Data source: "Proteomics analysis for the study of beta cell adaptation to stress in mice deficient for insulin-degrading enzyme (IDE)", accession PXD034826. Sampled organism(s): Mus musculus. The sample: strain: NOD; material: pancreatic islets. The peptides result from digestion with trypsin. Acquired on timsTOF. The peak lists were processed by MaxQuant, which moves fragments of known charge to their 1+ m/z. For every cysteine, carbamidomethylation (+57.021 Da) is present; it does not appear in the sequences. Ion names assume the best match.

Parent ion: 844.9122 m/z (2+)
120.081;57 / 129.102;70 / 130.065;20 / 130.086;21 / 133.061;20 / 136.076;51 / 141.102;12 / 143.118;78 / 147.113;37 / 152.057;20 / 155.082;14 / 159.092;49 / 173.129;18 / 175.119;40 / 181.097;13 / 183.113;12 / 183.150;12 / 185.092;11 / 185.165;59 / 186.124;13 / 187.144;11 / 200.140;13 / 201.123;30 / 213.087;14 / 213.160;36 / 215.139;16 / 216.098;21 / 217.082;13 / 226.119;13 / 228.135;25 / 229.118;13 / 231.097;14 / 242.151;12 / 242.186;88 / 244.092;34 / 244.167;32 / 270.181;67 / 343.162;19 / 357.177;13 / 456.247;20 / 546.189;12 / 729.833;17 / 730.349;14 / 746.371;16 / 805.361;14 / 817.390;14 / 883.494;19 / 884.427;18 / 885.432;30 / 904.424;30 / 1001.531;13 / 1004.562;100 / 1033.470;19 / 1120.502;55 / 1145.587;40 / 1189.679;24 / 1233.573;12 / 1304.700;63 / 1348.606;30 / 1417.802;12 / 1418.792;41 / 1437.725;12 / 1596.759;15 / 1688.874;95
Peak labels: imm(F) (120.081), y1-H2O (129.102), y1-NH3 (130.086), imm(Y) (136.076), y1 (147.113), a2 (185.165), b2 (213.160), y2-H2O (242.186), internal VQD (343.162), internal QDL (357.177), b4 (456.247), y12-H2O^2 (729.833), y6 (817.390), y7 (904.424), y8 (1033.470), y9 (1120.502), y10 (1233.573), y11 (1348.606)
Ranking: {"IVQDLSESCFSYLK": "almost certain, 99%"}
PTMs: only the fixed ones
Precursor mass error: -1.7 ppm
Explained intensity: 35%
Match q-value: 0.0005
Source protein: Conserved oligomeric Golgi complex subunit 2 (Cog2, Q921L5)
Protein positions: 563-576
Organism: Mus musculus
Observed mass: 1687.810 Da